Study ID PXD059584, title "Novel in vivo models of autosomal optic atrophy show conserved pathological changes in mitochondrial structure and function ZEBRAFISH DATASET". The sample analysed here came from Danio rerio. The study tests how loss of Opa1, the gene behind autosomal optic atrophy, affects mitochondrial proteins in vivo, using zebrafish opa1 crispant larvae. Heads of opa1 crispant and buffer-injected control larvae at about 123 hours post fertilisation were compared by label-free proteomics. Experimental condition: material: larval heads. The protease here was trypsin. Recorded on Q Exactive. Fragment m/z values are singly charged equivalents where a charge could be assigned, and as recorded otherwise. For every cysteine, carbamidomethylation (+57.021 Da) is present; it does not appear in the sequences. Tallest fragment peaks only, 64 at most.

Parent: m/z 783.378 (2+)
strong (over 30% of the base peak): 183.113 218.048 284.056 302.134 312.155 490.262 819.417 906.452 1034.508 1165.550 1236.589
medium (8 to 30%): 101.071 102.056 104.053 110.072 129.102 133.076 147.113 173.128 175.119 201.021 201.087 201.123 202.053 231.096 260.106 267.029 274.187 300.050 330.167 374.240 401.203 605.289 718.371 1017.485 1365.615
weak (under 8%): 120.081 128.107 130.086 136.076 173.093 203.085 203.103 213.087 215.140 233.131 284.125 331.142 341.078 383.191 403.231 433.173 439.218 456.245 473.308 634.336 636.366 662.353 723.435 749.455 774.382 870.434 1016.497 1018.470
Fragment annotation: 175.119 [y1 +R] | 274.187 [y2 +V] | 403.231 [y3 +E] | 490.262 [y4 +S] | 605.289 [y5 +D] | 718.371 [y6 +L] | 819.417 [y7 +T] | 906.452 [y8 +S] | 1034.508 [y9 +Q] | 1165.550 [y10 +M] | 1236.589 [y11 +A] | 201.123 [b2 +VT] | 330.167 [b3 +E] | 401.203 [b4 +A] | 1016.497 [y9-H2O] | 1017.485 [y9-NH3] | 183.113 [b2-H2O] | 312.155 [b3-H2O] | 383.191 [b4-H2O] | 173.128 [a2] | 173.093 [int(EA-CO)] | 201.087 [int(EA)] | 203.085 [int(AM)] | 203.103 [int(TE-CO)] | 213.087 [int(TE-H2O)] | 215.140 [int(TL)] | 231.096 [int(TE)] | 260.106 [int(MQ)] | 284.125 [int(TEA-H2O)] | 302.134 [int(TEA)] | 331.142 [int(AMQ)] | 433.173 [int(TEAM)] | 101.071 [imm. Q] | 102.056 [imm. E] | 104.053 [imm. M]
Sequence: VTEAMQSTLDSEVR
Posterior probability: 0.99
Modifications: none; Molecular formula: C63H108N18O26S; Share of listed intensity explained: 69%; Bonds covered: 12 of 13